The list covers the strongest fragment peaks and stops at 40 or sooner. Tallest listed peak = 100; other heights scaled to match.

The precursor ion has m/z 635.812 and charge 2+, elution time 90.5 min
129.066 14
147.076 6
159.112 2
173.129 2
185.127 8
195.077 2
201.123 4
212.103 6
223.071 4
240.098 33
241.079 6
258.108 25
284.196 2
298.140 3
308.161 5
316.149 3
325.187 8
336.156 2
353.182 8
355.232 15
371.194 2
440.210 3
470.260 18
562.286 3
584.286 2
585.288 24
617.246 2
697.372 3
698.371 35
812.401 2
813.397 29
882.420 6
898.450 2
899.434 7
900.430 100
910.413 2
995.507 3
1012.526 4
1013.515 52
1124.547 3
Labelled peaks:
185.127 → y1 +R(+10)
284.196 → y2 +V
355.232 → y3 +A
470.260 → y4 +D
585.288 → y5 +D
698.371 → y6 +I
813.397 → y7 +D
900.430 → y8 +S
1013.515 → y9 +I
258.108 → b2 +EQ
371.194 → b3 +I
882.420 → y8-H2O
995.507 → y9-H2O
1124.547 → y10-NH3
562.286 → y10-H2O 2+
240.098 → b2-H2O
241.079 → b2-NH3
353.182 → b3-H2O
440.210 → b4-H2O
173.129 → internal IS-CO
201.123 → internal IS
298.140 → internal ISD-H2O
316.149 → internal ISD
Putative peptide: EQISDIDDAVR(+10)
Chance of being right: 0.99
Formula: C45[13C]6H85N11[15N]4O22; Bond coverage: 9 of 10; Organism: Homo sapiens; Neutral mass: 1269.609 Da; Order taken from the database: E1-Q2

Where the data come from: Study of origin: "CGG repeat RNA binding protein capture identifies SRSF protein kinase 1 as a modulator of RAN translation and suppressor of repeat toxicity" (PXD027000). Biological source: Homo sapiens. Sample conditions: strain: HEK293T; material: cells; extract: FLAG pull-down of PP7-tagged RNA. Digest: trypsin. The fragmentation method was HCD, and the measurements were made on Orbitrap Fusion.